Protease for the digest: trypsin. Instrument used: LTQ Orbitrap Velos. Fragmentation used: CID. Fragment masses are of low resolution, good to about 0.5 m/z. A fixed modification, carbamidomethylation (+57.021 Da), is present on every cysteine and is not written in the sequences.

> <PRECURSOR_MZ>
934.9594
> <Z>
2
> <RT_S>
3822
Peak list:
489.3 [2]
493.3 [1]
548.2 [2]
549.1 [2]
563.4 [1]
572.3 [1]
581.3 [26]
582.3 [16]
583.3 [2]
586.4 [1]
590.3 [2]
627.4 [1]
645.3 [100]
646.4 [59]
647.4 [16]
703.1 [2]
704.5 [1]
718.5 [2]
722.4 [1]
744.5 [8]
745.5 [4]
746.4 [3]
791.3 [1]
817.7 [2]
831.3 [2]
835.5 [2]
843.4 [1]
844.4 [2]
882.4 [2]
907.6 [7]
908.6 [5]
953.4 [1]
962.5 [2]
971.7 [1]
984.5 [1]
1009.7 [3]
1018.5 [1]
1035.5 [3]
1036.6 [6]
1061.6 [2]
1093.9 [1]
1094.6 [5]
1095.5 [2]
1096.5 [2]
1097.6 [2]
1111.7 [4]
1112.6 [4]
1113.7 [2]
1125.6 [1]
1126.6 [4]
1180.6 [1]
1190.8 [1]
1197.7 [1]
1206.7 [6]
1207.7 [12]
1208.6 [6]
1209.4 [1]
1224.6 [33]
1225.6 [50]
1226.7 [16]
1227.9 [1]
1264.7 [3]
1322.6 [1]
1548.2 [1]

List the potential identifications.
LSEYLDIQYVPPEM(ox)R
ID confidence: very strong, 99%

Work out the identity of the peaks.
{"548.2": "y4", "645.3": "y5", "744.5": "y6", "745.5": "y6 13C", "907.6": "y7", "908.6": "y7 13C", "1035.5": "y8", "1125.6": "b9", "1206.7": "b10-H2O", "1207.7": "b10-NH3", "1208.6": "b10-NH3 13C", "1224.6": "b10"}

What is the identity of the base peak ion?
The m/z 645.3 peak is y5, meaning the last 5 residues (PPEMR), charge 1+.

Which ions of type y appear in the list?
y4, y5, y6, y7 and y8.